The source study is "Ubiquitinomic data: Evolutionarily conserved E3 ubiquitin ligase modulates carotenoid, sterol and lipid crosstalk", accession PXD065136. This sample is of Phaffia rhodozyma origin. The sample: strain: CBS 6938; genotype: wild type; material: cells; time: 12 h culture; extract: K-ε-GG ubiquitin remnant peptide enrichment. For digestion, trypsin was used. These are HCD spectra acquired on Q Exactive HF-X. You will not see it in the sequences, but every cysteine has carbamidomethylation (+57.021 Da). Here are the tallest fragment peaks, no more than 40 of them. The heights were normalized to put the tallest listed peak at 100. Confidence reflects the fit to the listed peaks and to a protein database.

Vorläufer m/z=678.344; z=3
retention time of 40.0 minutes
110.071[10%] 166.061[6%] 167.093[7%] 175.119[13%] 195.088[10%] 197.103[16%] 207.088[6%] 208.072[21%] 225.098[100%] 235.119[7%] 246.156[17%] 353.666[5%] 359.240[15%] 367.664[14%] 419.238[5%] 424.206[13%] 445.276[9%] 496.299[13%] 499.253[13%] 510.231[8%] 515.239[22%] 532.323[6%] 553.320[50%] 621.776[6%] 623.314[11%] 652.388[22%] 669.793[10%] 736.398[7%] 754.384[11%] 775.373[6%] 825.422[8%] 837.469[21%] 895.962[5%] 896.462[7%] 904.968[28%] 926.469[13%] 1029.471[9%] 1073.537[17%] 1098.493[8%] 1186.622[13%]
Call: SHPTSSHLLFTAGHDGQIK
Estimated probability: 99%
Modifications: none
Formula: C89H137N27O28
Bond coverage: 9 of 18
Protein: Ribosome biogenesis protein YTM1 (YTM1, A0A0F7SKC8)
Position in protein: 415-433
Annotated peaks: immonium H at 110.071, internal GH-CO at 167.093, internal GH at 195.088, a2 at 197.103, b2-H2O at 207.088, b2 at 225.098, internal HP at 235.119, b7^2 at 367.664, b8^2 at 424.206, y4 at 445.276, b5 at 510.231, internal PTSSHL at 623.314, y7 at 754.384, y8 at 825.422, y17-H2O^2 at 895.962, y17-NH3^2 at 896.462, y17^2 at 904.968, y9 at 926.469, y10 at 1073.537, y11 at 1186.622